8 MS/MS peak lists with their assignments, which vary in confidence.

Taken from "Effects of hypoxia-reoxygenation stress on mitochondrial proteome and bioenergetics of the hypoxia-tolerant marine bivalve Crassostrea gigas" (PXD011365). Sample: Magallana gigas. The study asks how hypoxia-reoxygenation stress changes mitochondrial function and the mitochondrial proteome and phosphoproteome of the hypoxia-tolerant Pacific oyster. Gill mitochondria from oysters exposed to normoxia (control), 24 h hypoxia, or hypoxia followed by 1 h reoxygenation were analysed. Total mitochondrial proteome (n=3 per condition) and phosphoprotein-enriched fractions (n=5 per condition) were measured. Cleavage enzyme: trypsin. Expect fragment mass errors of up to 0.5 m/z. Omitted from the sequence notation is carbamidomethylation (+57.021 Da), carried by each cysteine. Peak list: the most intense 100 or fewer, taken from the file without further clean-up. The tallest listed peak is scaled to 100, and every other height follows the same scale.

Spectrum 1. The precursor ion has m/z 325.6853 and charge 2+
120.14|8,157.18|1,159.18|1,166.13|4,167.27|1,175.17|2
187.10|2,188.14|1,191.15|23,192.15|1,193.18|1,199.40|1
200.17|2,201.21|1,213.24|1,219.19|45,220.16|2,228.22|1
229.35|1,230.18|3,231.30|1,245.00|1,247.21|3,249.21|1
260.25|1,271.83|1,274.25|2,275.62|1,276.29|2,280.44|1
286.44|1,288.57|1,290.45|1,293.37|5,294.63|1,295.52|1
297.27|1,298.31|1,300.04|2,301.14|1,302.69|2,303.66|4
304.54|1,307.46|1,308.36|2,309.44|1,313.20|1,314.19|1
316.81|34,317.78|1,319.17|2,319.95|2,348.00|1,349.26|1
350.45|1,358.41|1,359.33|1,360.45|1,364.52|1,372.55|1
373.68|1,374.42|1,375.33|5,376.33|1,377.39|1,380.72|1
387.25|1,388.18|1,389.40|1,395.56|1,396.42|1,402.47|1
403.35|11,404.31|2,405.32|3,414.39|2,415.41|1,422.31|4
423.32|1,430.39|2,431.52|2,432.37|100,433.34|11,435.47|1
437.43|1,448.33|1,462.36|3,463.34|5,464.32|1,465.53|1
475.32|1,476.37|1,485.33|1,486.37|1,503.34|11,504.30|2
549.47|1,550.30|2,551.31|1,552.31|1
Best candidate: no peptide assigned

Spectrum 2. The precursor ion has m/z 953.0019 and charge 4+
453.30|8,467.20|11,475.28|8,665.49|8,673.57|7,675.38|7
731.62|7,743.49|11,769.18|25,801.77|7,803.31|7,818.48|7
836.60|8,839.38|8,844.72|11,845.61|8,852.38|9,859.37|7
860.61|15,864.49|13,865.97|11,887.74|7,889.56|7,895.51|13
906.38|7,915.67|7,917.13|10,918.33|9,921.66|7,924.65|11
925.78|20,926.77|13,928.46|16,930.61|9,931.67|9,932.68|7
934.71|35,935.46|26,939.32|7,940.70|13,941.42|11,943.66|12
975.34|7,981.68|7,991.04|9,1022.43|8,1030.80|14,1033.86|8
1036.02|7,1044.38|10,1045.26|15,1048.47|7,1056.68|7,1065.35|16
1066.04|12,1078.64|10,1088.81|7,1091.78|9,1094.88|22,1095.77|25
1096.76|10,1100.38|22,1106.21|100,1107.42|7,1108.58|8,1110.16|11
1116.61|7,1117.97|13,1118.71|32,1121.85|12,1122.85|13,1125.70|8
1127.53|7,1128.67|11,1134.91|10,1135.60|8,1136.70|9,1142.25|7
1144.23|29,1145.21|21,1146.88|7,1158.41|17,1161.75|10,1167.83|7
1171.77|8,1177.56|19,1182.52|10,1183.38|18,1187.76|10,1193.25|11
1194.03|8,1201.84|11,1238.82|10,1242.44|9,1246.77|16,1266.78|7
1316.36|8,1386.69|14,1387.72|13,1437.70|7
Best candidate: none found

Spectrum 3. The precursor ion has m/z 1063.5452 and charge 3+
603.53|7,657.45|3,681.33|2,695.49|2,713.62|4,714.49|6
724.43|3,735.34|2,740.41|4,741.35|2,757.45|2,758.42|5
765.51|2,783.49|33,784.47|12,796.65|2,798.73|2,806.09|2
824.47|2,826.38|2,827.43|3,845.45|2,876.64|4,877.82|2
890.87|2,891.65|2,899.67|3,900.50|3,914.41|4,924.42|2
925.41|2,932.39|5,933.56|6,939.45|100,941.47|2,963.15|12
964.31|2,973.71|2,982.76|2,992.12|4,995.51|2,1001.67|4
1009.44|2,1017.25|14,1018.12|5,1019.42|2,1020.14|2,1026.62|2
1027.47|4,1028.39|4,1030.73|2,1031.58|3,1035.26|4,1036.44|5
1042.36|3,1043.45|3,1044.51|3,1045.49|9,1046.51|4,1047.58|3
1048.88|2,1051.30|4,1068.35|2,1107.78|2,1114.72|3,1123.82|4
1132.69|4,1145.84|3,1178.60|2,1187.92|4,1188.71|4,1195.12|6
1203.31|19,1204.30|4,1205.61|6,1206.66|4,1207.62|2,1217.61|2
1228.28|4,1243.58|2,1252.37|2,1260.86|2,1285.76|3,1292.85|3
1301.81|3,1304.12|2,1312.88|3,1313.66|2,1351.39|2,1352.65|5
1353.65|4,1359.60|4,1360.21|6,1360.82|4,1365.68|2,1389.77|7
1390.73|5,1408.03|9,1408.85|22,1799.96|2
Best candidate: no peptide assigned

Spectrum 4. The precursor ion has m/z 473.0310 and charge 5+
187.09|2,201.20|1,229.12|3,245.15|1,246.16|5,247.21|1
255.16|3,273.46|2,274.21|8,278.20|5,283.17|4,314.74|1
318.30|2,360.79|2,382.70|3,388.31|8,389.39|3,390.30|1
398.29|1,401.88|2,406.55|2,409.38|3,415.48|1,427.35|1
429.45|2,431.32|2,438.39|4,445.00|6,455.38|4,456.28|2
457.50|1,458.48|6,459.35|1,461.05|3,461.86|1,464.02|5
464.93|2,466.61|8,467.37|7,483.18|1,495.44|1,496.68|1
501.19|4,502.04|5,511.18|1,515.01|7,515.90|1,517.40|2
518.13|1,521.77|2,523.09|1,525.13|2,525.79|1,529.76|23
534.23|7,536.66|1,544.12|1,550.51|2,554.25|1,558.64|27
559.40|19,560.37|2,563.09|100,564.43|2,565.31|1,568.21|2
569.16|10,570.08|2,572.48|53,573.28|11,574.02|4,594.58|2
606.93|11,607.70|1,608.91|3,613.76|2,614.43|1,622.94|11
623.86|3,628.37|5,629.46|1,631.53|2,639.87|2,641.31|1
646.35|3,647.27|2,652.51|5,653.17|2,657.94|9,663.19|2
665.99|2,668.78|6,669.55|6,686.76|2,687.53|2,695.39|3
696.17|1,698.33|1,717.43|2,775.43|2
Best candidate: CLQAVESVRTFCDATIESFK
Posterior probability: 25%
Lower-ranked matches: none found
Fragment ions:
b5 572.48
b2 274.21
a2 246.16
b11++ 646.35

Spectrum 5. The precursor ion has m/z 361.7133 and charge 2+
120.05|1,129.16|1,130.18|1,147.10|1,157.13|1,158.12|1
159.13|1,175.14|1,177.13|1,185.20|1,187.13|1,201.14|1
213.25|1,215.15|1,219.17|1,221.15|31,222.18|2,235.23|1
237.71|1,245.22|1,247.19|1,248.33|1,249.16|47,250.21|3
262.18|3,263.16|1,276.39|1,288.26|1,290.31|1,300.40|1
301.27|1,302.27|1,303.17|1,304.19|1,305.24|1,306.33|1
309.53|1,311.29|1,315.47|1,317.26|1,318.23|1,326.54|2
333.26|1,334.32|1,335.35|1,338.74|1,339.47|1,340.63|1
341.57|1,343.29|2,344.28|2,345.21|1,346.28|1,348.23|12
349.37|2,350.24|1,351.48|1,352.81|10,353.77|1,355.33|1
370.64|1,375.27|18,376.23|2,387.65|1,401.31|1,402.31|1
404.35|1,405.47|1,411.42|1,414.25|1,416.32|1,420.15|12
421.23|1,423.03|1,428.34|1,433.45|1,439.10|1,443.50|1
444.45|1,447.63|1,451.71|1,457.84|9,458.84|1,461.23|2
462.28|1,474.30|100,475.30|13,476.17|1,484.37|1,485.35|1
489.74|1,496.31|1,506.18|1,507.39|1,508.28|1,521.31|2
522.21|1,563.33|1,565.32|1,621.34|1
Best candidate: no reliable match

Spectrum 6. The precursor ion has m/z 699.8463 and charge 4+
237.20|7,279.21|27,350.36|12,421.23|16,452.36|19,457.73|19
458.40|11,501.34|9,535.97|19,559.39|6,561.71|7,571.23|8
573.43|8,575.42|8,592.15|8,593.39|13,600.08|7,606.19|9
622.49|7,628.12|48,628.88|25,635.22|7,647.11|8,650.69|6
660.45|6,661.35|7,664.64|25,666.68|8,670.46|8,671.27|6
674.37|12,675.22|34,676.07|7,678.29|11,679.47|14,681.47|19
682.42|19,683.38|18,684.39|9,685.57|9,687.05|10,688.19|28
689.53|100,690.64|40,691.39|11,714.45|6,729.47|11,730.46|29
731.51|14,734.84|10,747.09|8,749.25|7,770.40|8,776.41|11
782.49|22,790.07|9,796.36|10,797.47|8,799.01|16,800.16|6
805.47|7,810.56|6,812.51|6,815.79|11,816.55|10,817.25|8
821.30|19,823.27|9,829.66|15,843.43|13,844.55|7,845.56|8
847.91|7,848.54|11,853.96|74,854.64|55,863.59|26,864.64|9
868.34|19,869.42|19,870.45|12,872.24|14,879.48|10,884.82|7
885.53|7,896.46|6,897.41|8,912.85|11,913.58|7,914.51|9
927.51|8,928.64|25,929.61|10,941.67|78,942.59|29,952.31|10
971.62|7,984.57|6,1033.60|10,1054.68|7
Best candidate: VHIKDHPSPQEQAEEVKEFDAAYK via the M+1 peak
Posterior probability: 90%
Lower-ranked matches: none found
Fragment ions:
y18+++ 689.53
y16++ 941.67
y22+++ 853.96
b15-H2O++ 854.64
y16+++ 628.12
b6 730.46
b15++ 863.59
b8++ 457.73
y9++ 535.97
y4 452.36
b14++ 799.01
b6 isotope 731.51
y7 843.43
b5 593.39
b3 350.36
y18++ 1033.60
b8 914.51
b5-H2O 575.42
b8-NH3 897.41
y7 isotope 844.55
b2 237.20
y8 971.62
y6 714.45
b8-H2O 896.46

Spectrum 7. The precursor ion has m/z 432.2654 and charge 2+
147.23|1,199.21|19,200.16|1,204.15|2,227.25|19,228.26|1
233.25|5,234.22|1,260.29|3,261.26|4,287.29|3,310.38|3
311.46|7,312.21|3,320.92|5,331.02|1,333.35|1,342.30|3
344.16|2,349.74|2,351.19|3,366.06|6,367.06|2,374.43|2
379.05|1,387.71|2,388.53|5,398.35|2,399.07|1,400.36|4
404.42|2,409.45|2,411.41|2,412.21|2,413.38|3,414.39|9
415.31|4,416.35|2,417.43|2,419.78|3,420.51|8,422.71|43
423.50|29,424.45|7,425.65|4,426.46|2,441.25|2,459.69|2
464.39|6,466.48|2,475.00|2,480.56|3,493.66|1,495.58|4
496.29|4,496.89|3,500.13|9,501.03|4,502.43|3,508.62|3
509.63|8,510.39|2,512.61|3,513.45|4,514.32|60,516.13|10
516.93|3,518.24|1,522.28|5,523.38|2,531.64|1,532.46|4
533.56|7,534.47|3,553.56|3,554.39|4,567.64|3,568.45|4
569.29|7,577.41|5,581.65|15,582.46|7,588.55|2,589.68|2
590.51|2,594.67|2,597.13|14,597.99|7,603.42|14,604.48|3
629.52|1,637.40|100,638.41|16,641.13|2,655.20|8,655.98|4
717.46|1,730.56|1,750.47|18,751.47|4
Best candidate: ILDVLYK
Posterior probability: 70%
Lower-ranked matches: none found
Fragment ions:
y5 637.40
a2 199.21
b2 227.25
y6 750.47
y5 isotope 638.41
y4 522.28
b5 554.39
y6 isotope 751.47
b3 342.30
y4 isotope 523.38

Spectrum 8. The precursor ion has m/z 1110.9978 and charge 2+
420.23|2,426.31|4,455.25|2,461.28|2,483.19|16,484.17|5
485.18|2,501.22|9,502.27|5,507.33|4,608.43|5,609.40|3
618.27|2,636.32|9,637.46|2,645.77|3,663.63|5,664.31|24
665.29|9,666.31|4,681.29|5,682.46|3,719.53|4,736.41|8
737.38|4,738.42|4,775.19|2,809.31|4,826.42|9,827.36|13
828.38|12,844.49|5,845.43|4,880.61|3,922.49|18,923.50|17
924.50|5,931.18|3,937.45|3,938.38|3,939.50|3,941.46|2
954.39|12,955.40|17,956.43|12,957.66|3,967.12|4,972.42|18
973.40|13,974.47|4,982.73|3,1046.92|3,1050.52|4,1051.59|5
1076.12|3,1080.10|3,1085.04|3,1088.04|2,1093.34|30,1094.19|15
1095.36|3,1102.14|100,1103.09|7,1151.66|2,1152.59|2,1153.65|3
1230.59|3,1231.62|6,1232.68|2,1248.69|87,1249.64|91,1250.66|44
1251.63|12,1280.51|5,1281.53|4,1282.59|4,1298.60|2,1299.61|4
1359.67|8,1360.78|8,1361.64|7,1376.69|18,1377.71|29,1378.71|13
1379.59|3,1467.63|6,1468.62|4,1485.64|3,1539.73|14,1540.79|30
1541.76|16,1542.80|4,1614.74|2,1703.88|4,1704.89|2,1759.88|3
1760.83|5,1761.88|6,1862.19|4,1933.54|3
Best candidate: no confident match